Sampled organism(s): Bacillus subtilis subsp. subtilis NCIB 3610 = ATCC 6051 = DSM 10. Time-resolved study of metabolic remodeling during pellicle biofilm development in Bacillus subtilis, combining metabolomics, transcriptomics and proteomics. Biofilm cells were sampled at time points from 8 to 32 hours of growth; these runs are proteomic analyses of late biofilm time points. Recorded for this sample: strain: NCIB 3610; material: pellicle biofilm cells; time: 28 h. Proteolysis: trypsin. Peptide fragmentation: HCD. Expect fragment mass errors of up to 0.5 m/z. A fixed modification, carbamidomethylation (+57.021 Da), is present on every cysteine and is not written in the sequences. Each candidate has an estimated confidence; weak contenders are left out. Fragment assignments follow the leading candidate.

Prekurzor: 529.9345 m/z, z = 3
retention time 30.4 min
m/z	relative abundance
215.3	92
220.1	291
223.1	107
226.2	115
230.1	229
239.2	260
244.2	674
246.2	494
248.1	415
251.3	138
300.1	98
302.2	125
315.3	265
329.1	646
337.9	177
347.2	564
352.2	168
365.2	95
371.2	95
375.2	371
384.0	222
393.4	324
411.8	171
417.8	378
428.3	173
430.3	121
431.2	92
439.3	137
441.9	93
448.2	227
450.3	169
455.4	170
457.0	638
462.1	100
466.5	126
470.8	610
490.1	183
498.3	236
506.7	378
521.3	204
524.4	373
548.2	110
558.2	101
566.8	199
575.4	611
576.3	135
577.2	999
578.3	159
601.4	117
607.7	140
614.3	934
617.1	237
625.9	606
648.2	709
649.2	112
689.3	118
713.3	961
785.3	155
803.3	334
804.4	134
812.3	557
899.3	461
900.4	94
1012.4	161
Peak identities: {"246.2": "y2", "375.2": "y3", "490.1": "y4", "577.2": "y5", "648.2": "y6", "785.3": "y7", "393.4": "y7++", "899.3": "y8", "450.3": "y8++", "1012.4": "y9", "575.4": "y10++", "625.9": "y11++", "417.8": "y11+++", "439.3": "b4", "689.3": "b6", "803.3": "b7", "470.8": "b8++", "607.7": "b11++", "558.2": "b5-H2O", "506.7": "y9++ or b9++", "578.3": "y5 isotope", "649.2": "y6 isotope", "804.4": "b7 isotope", "900.4": "y8 isotope"}
Sequence: (pyro)-QIITHLNHASDEAR
Confidence: very strong
Close rivals: none
Mods: cyclisation to pyroglutamate on the N-terminus
Formula: C67H106N22O23
Theoretical neutral mass: 1586.7801 Da
Precursor mass error: +1.0 ppm
Explained intensity: 42%
Cleavages seen: 10 of 13
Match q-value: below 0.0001
Protein: Uncharacterized methyltransferase YcgJ (ycgJ, O31474)
Protein positions: 212-225
Protein's organism: Bacillus subtilis
Measured neutral mass: 1586.782 Da
Stretches of unproven order: Q1-I3, A13-R14